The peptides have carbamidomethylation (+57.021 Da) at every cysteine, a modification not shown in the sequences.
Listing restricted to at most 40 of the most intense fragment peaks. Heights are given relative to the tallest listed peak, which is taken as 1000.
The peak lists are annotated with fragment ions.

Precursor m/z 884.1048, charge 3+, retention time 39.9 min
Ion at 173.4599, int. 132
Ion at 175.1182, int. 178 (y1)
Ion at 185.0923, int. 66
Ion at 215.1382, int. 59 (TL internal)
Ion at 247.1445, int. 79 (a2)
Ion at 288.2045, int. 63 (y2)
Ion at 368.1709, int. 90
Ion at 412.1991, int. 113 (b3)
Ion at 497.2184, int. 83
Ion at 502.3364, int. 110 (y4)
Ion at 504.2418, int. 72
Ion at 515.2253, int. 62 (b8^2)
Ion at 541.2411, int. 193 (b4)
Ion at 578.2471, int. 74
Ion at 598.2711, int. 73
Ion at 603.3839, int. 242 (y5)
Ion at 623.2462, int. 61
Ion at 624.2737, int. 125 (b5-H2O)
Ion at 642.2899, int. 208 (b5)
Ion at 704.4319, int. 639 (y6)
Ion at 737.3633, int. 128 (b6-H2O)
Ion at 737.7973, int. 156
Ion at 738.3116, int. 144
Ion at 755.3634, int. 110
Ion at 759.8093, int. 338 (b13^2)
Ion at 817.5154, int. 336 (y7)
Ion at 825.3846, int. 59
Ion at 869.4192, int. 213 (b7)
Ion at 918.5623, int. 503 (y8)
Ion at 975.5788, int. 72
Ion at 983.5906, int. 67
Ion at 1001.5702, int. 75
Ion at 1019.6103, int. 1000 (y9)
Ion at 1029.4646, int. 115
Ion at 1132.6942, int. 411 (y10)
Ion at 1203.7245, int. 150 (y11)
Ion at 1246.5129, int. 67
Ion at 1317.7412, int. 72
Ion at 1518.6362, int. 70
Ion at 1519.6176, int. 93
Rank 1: [Delta:H(2)C(2)]-TFHETLNCCGSNALTTLTTTILR, fairly confident, 85%
Modifications: an acetaldehyde adduct on the N-terminus | Monoisotopic mass: 2649.2891 Da | Error: +1.3 ppm | Matched intensity: 75% | Backbone bonds with an ion: 15 of 22 | Source protein: CD81 antigen (Cd81, P35762) | Residues: 149-171

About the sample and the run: The sample was obtained from Mus musculus. Conditions of this sample: material: cerebral cortex; treatment: naive (no nerve injury); fraction: 5. Proteins were subjected to digestion with trypsin. Instrument: Orbitrap Fusion, HCD.